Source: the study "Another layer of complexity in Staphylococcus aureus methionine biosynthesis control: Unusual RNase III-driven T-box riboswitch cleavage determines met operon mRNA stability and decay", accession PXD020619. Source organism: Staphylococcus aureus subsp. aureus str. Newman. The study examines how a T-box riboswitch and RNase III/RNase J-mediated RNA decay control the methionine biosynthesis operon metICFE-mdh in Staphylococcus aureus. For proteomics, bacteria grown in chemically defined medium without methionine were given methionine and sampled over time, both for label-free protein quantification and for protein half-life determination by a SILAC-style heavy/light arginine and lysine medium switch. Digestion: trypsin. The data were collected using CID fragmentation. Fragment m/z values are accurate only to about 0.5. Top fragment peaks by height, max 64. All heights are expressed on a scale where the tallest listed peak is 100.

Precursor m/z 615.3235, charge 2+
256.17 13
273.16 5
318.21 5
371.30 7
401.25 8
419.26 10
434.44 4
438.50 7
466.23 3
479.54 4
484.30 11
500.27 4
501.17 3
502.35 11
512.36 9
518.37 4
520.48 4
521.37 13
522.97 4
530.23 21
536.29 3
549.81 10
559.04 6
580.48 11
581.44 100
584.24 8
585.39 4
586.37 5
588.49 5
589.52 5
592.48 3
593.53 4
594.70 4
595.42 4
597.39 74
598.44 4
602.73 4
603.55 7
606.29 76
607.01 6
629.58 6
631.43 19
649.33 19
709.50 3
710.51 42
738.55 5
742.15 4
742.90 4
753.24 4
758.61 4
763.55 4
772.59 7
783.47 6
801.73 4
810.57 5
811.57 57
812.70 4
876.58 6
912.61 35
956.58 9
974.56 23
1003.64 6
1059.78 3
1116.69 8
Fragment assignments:
256.17  y2
371.30  y3
484.30  y4
581.44  y5
710.51  y6
811.57  y7
912.61  y8
530.23  y9 2+
1116.69  y10
318.21  b3
419.26  b4
520.48  b5
649.33  b6
974.56  b9
521.37  y9-H2O 2+
549.81  y10-H2O 2+
401.25  b4-H2O
502.35  b5-H2O
631.43  b6-H2O
956.58  b9-H2O
606.29  p-H2O 2+
812.70  y7 M+1
Proposed peptides:
#1 IGFTTEPIDAR[+10.0083]	0.99
PTMs: a heavy SILAC label on R11; Formula: C48[13C]6H86N10[15N]4O18; Cleavages seen: 9 of 10; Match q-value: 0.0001; Protein: 2-oxoglutarate dehydrogenase E1 component (odhA, A6QGW6); Taxon: Staphylococcus aureus; Residues the ladder does not order: A10-R11